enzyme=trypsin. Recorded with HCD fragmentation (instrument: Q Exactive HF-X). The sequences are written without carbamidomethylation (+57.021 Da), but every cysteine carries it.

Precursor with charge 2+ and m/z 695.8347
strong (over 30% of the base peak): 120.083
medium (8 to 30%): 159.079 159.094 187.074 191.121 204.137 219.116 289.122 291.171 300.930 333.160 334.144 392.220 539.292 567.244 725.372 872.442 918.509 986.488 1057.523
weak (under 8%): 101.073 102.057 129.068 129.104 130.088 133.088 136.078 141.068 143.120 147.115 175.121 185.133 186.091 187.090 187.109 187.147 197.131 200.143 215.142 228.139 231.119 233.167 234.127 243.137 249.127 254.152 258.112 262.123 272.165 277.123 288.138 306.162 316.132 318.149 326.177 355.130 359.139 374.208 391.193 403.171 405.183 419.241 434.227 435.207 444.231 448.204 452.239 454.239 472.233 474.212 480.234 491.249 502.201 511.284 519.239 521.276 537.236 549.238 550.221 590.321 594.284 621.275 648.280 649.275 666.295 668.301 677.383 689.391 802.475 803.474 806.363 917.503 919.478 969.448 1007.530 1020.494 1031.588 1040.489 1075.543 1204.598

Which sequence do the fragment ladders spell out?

The precursor has m/z 695.8347 and charge 2+, which gives a neutral mass of 1389.655 Da.

y ladder, read from the C-terminal end, beginning with water plus a proton (19.018):
y1 147.115: +128.097 = K
y2 204.137: +57.022 = G
y3 291.171: +87.034 = S
y4 392.220: +101.049 = T
y5 539.292: +147.072 = F
y6 725.372: +186.080 = W
y7 872.442: +147.070 = F
y8 986.488: +114.046 = N
y9 1057.523: +71.035 = A
y10 1204.598: +147.075 = F
Last y ion to whole peptide (MH+): 186.06 = a gap that may be W, or A + D, or E + G (this step gives no order)

The b-ion series, read from the N-terminus, with a start of 1.007 (one proton):
b? 187.074: +186.067 = a gap that may be W, or A + D, or E + G (this step gives no order)
b? 334.144: +147.070 = F
b? 405.183: +71.039 = A
b? 666.295: +261.112 = a gap that may be F + N (this step gives no order)

Sequence with mass gaps: [186.067]FANFWFTSGK.

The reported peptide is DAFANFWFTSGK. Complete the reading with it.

Gap 186.067 -> DA (186.064)
The whole peptide comes to 1389.635 Da, against 1389.655 measured.

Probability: 0.99
Fragment ions:
- F immonium, 120.083
- b3, 334.144
- y8, 986.488
- y9, 1057.523
- y6, 725.372
- y5, 539.292
- y4, 392.220
- b2, 187.074
- W immonium, 159.094
- y3, 291.171
- y7, 872.442
- a2, 159.079
- int(AF-CO), 191.121
- int(AF), 219.116
- int(FAN), 333.160
- y2, 204.137
- y1, 147.115
- y1-H2O, 129.104
- y10, 1204.598
- b6, 666.295
- b5-NH3, 502.201
- b4, 405.183
- y9-NH3, 1040.489
- int(ANFW), 519.239
- int(NFW), 448.204
- y1-NH3, 130.088
- b6-NH3, 649.275
- int(NF), 262.123
- int(FANF), 480.234
- y4-H2O, 374.208
- y5-H2O, 521.276
- y10-NH3++, 594.284
- int(AN), 186.091
- int(FT), 249.127
- b3-H2O, 316.132
- int(NF-CO), 234.127
- y2-NH3, 187.109
- int(WFT), 435.207